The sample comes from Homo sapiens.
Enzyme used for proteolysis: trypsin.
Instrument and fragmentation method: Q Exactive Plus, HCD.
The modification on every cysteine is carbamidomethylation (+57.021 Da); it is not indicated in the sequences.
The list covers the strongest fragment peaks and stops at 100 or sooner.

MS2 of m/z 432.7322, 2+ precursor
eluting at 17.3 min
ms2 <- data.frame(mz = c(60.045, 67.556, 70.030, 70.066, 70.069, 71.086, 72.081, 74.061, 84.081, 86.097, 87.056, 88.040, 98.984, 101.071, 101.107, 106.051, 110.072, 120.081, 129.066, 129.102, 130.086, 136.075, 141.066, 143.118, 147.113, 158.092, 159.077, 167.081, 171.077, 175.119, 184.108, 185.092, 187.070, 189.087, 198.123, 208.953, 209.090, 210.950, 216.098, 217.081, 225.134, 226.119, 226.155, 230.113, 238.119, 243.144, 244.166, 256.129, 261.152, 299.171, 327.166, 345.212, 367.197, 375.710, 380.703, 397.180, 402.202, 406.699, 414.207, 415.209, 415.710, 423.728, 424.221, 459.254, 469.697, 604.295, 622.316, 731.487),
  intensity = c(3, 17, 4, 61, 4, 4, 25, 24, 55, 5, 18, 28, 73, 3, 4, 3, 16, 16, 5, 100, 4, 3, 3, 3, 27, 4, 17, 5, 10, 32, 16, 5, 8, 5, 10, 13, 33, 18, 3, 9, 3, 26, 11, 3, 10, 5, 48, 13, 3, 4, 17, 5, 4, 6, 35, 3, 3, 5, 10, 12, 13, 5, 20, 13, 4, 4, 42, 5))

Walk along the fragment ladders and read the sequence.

A neutral mass of 863.450 Da follows from the precursor at m/z 432.7322 with charge 2+.

With water plus a proton (19.018) as the starting point, the y ladder from the C-terminus reads:
y1 147.113: +128.095 = K
y2 244.166: +97.053 = P
y3 345.212: +101.046 = T
y4 459.254: +114.042 = N
y5 622.316: +163.062 = Y
Subtract the last y ion from the whole peptide (MH+): 242.14 = possibly E + L/I, or K + N (order not shown)

These singly charged ions give only part of the sequence: [242.14]YNTPK.

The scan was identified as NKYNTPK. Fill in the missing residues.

Gap 242.14 -> NK (242.138)
Peptide mass: 863.450 Da (calculated).

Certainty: 99%
Explained peaks:
imm. P	70.066
imm. T	74.061
imm. K-NH3	84.081
a1	87.056
imm. K	101.107
y1-H2O	129.102
y1-NH3	130.086
imm. Y	136.075
y1	147.113
b2-H2O	225.134
b2-NH3	226.119
y2-H2O	226.155
b2	243.144
y2	244.166
y3	345.212
y6-NH3^2	367.197
y6^2	375.710
prec-H2O^2	423.728
prec-NH3^2	424.221
y4	459.254
y5	622.316